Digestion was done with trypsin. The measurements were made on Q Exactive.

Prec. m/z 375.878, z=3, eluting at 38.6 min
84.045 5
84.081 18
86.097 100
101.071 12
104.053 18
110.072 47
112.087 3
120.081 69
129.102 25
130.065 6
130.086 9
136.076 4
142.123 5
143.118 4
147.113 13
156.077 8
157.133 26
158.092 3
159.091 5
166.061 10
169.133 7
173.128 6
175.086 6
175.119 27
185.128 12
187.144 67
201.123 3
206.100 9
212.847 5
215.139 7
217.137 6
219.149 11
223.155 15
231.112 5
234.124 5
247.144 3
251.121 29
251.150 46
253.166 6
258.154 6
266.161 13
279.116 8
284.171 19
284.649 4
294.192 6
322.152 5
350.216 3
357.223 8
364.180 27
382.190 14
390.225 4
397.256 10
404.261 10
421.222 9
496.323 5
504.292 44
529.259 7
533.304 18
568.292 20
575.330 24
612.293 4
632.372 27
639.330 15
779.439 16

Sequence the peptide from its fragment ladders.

The uncharged mass of the precursor at m/z 375.878 (3+) is 1124.612 Da.

From the C-terminus, the y series, with water plus one proton (19.018) as its origin:
y1 147.113: +128.095 = K
y2 284.171: +137.058 = H
y3 397.256: +113.085 = L/I
y4 496.323: +99.067 = V
Going from the last y ion to the whole peptide (MH+): 629.30 = a gap, left open

The b series goes from the N-terminus, and its starting value is a proton (1.007):
b2 251.150: +250.143 = perhaps H + L/I (order unknown)
b3 382.190: +131.040 = M
b4 529.259: +147.069 = F

Given the precursor mass, the b ion at 529.259 and the y ion at 496.323 break bonds that are 101.04 apart: T

Sequence with mass gaps: <gap 250.143>MFTVLHK. Mass does not tell L from I, so L stands for either.

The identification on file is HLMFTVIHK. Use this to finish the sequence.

HL accounts for the 250.143 gap (calc. 250.143).
Peptide mass: 1124.616 Da (calculated).

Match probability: 99%
Interpreted peaks: 147.113 = y(1) | 284.171 = y(2) | 397.256 = y(3) | 496.323 = y(4) | 251.150 = b(2) | 382.190 = b(3) | 529.259 = b(4) | 129.102 = y(1)-H2O | 130.086 = y(1)-NH3 | 266.161 = y(2)-H2O | 364.180 = b(3)-H2O | 612.293 = b(5)-H2O | 223.155 = a(2) | 173.128 = internal TV-CO | 201.123 = internal TV | 251.121 = internal MF-CO | 279.116 = internal MF | 350.216 = internal VIH | 84.081 = imm K-NH3 | 86.097 = imm L/I | 104.053 = imm M | 110.072 = imm H | 120.081 = imm F